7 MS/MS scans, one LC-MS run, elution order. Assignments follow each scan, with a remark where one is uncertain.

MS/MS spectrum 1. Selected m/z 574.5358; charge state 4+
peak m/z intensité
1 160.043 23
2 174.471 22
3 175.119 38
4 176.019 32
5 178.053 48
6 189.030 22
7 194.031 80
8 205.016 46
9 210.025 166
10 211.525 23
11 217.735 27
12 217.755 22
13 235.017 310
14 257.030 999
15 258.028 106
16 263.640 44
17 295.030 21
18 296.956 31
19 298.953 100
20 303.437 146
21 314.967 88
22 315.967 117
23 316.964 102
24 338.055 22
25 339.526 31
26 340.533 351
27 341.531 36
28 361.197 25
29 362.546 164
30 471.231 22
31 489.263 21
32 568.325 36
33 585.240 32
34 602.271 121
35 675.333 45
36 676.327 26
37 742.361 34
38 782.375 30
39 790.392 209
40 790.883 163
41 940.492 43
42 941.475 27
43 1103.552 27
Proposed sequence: GKGNNMIPNQHYHKWWQR picked at isotope +1, very likely, 85%; other, long shot, 15%
Observed mass: 2294.114 Da (M+1 peak)
Fragment annotation: 175.119 = y1; 471.231 = b5; 489.263 = y3; 585.240 = b6-17; 602.271 = b6; 675.333 = y4; 676.327 = y9-17^2+; 790.392 = y11^2+; 940.492 = y6; 1103.552 = y7

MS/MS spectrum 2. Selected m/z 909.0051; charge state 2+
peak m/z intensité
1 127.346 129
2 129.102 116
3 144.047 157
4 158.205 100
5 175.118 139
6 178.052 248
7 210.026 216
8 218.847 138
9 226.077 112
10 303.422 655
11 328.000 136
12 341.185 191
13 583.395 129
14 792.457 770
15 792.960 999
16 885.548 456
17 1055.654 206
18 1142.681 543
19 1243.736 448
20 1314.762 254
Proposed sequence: MTPTAATSGISSKPVLVR picked at isotope +1, very likely, 90%
Observed mass: 1815.996 Da (M+1 peak)
Fragment annotation: 175.118 = y1; 583.395 = y5; 792.457 = y16^2+; 792.960 = y16^2+ isotope; 885.548 = y8; 1055.654 = y10; 1142.681 = y11; 1243.736 = y12; 1314.762 = y13

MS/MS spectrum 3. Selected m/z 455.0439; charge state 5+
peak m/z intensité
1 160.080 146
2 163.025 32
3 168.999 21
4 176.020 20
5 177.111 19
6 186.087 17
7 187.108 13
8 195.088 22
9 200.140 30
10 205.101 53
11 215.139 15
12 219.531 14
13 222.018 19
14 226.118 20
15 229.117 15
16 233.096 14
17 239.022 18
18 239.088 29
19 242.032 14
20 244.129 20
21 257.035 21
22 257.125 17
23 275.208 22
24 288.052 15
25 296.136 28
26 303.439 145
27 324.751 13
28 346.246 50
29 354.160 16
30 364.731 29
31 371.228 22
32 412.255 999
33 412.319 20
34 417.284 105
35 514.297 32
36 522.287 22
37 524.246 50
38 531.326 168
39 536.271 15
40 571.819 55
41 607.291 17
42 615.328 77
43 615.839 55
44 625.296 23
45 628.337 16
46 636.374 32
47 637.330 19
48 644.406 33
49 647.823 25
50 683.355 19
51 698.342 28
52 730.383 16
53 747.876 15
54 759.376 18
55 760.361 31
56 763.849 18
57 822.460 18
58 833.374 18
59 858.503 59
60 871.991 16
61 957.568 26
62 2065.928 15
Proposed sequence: MTTGHVEIEADKVDVLNAAKK picked at isotope +2, near certain, 99%
Observed mass: 2270.183 Da (M+2 peak)
Fragment annotation: 205.101 = a2; 233.096 = b2; 257.125 = internal-NAA; 275.208 = y2; 296.136 = internal-TGH; 346.246 = y3; 417.284 = y4; 514.297 = y5-17; 531.326 = y5; 636.374 = y12^2+; 644.406 = y6; 763.849 = b14^2+; 858.503 = y8; 957.568 = y9

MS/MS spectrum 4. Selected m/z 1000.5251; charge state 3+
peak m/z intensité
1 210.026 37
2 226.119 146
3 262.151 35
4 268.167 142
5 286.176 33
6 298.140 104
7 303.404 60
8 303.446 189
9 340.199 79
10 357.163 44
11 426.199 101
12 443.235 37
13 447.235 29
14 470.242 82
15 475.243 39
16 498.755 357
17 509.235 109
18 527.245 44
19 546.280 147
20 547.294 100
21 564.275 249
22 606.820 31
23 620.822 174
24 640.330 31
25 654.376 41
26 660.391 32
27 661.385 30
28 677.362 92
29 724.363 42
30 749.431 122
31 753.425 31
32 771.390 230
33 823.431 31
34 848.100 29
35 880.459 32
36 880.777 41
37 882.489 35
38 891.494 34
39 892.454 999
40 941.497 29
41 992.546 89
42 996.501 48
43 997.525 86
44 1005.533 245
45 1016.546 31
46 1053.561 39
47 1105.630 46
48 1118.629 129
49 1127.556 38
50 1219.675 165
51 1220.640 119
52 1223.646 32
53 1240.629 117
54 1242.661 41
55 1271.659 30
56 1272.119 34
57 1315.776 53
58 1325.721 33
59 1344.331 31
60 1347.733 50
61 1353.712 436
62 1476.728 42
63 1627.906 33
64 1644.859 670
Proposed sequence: unassigned
Observed mass: 2998.553 Da

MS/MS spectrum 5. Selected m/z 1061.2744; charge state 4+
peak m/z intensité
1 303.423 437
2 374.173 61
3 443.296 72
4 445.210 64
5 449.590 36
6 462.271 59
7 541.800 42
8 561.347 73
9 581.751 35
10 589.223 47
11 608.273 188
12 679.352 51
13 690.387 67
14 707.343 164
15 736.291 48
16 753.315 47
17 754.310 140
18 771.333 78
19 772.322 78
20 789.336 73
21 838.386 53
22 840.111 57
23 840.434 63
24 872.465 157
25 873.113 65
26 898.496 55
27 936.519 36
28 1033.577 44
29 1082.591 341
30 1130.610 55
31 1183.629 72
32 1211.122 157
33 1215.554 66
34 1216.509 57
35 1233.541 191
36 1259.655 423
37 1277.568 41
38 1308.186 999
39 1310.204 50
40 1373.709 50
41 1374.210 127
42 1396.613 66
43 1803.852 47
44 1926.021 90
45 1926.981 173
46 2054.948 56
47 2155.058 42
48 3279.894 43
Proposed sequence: SNDGNTSIPEFAYVMPPPAVVEPTLESQSTPSPTEQPAKK picked at isotope +1, very likely, 90%
Observed mass: 4241.068 Da (M+1 peak)
Fragment annotation: 374.173 = internal-PEF; 443.296 = y4; 445.210 = internal-PEFA; 462.271 = internal-PPPAV; 541.800 = y10^2+; 589.223 = b6; 608.273 = internal-PEFAY; 707.343 = internal-PEFAYV; 771.333 = b8-18; 772.322 = b8-17; 789.336 = b8; 840.111 = y24^3+; 872.465 = y25^3+; 898.496 = y8; 1082.591 = y10; 1183.629 = y11; 1211.122 = y23^2+; 1216.509 = b12-17; 1233.541 = b12; 1259.655 = y24^2+; 1308.186 = y25^2+; 1373.709 = y26^2+; 1374.210 = y26^2+ isotope; 1396.613 = b13

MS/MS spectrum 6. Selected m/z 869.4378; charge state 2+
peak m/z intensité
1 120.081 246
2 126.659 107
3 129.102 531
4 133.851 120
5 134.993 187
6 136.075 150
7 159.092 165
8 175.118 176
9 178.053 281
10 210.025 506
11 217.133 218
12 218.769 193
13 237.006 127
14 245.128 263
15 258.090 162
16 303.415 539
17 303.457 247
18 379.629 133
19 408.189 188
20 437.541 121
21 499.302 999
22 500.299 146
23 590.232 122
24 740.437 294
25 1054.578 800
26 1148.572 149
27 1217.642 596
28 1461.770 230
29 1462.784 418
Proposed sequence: GSMPFYWQQLPNLR picked at isotope +1, very likely, 90%
Observed mass: 1736.861 Da (M+1 peak)
Fragment annotation: 120.081 = Imm-F; 136.075 = Imm-Y; 159.092 = Imm-W; 175.118 = y1; 217.133 = internal-PF-28; 245.128 = internal-PF; 258.090 = b3-18; 408.189 = internal-PFY; 499.302 = y4; 740.437 = y6; 1054.578 = y8; 1217.642 = y9; 1461.770 = y11; 1462.784 = y11 isotope

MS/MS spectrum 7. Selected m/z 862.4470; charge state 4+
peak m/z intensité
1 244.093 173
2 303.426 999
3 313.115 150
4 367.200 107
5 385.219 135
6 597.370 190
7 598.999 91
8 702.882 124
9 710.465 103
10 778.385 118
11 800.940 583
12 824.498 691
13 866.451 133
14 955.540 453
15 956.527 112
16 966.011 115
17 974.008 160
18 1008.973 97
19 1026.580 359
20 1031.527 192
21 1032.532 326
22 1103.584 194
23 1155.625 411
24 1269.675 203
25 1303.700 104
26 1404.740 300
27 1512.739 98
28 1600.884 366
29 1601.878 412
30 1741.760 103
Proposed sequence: DLRLVLNMAENLDQSMPVTSITNEVFKHTK picked at isotope +3, very likely, 90%; DLRLVLNMAEN[Deamidated]LDQSMPVTSITNEVFKHTK picked at isotope +2, long shot, 5%
Observed mass: 3445.759 Da (M+3 peak)
Fragment annotation (best match): 244.093 = internal-EN; 385.219 = b3; 597.370 = b5; 702.882 = y12^2+; 710.465 = b6; 800.940 = y14^2+; 824.498 = b7; 866.451 = y15^2+; 955.540 = b8; 974.008 = y17^2+; 1026.580 = b9; 1031.527 = y18^2+; 1103.584 = y9; 1155.625 = b10; 1269.675 = b11; 1303.700 = y11; 1404.740 = y12; 1600.884 = y14; 1601.878 = y14 isotope

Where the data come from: Sample origin: Drosophila virilis. The study asks how the dosage compensation complex selects X-chromosome binding sites in Drosophila virilis compared with D. melanogaster. FLAG-tagged virilis MSL2 was affinity-purified and its interacting proteins identified by label-free mass spectrometry against FLAG-only control pull-downs, with 4 biological replicates each. FLAG pull-down; on-bead trypsin digestion, reduction, alkylation, desalting; Ultimate 3000 nanoLC, 15 cm ReproSil C18-AQ column, 50-min acetonitrile gradient; Q Exactive HF, data-dependent top-10 acquisition, label-free. Experimental condition: treatment: FLAG pull-down of MSL2vir-FLAG; extract: anti-FLAG affinity purification, on-bead tryptic digest. Proteins were cut into peptides with trypsin. The peptide ions were fragmented by HCD; the mass spectrometer was Q Exactive HF.